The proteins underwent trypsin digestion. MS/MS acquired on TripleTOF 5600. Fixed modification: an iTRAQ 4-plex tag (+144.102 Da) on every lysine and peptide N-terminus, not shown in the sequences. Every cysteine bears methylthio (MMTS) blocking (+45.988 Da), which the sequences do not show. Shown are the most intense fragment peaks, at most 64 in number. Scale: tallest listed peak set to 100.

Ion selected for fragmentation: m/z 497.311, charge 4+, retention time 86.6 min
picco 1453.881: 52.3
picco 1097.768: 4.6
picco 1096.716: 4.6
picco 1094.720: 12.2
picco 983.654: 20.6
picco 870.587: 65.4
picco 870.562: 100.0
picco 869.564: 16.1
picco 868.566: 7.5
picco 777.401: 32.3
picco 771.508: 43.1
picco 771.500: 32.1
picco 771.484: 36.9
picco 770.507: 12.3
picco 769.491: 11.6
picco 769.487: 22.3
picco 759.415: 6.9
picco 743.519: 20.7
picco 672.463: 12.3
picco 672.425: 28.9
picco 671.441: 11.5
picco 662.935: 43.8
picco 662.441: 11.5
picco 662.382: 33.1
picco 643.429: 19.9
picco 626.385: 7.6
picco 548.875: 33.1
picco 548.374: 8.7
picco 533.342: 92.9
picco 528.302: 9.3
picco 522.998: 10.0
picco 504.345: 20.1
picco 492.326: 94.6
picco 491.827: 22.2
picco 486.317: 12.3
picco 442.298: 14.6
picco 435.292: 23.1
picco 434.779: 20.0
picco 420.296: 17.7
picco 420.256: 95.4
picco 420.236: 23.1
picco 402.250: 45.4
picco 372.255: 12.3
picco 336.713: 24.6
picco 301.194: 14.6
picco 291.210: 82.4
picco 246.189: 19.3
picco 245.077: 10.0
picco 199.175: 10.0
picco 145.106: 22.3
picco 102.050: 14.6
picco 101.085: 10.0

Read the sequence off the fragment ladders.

With m/z 497.311 and charge 4+, the precursor has a neutral mass of 1985.215 Da.

In the y series, reading runs from the C-terminus and begins at water plus a proton (19.018):
y1 291.210: +272.192 = K(+144.10)
y2 420.256: +129.046 = E
y3 533.342: +113.086 = L/I
y4 662.382: +129.040 = E
y5 777.401: +115.019 = D
Going from the last y ion to the whole peptide (MH+): 1208.82 = a gap (residues unknown)

b-ion ladder, read starting at the N-terminus, from a single proton (1.007):
b2 504.345: +503.338 = a gap, perhaps K(+144.10) + S, after taking off the terminal +144.10
b4 672.425: +168.080 = a gap, perhaps A + P
b5 771.500: +99.075 = V
b6 870.562: +99.062 = V
b7 983.654: +113.092 = L/I
b(n) 1453.881: +470.227 = a gap (residues unknown)
Spacing between the final b ion and MH+ minus water: 514.33 = a gap (residues unknown)

Given the precursor mass, the b ion at 983.654 and the y ion at 777.401 break bonds that are 226.17 apart: a mass that would fit L/I + L/I

Reading, N- to C-terminus: <gap 503.338><gap 168.080>VVL<gap 226.17>DELEK (unresolved stretches are given as masses). L stands for leucine or isoleucine, which have the same mass.

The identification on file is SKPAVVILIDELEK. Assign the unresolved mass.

[iTRAQ4plex]-SK[iTRAQ4plex] weighs 503.331, for the gap of 503.338.
PA weighs 168.090, for the gap of 168.080.
LI weighs 226.168, for the gap of 226.17.
Calculated mass 1985.214 Da; observed 1985.215 Da.

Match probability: 0.99
Ions assigned:
- 291.210: y1
- 420.256: y2
- 533.342: y3
- 662.382: y4
- 777.401: y5
- 504.345: b2
- 301.194: b3²⁺
- 672.425: b4
- 336.713: b4²⁺
- 771.500: b5
- 870.562: b6
- 983.654: b7
- 492.326: b7²⁺
- 1096.716: b8
- 548.875: b8²⁺
- 662.935: b10²⁺
- 1453.881: b11
- 402.250: y2-H2O
- 759.415: y5-H2O
- 245.077: int. DE